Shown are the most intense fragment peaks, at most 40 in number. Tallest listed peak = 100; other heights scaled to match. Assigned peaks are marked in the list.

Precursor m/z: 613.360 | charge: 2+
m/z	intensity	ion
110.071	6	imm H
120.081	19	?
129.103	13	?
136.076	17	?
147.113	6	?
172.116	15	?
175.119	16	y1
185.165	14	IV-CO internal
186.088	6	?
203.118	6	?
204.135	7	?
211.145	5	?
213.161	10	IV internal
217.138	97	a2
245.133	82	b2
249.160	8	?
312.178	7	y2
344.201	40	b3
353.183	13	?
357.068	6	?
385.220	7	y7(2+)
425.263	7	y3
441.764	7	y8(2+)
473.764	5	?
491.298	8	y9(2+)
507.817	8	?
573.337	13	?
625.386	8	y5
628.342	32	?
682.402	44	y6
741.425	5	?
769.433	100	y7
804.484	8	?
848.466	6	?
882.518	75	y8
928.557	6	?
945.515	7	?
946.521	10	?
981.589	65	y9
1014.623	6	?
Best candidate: MIVLSGSLLHR
P(correct): 0.99
Mods: none | Share of listed intensity explained: 72% | Bonds covered: 8 of 10 | Protein: Carbohydrate sulfotransferase 12 (CHST12, Q9NRB3) | Position in protein: 182-192 | Taxon: Homo sapiens

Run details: The material is from Homo sapiens. The fragmentation method was HCD.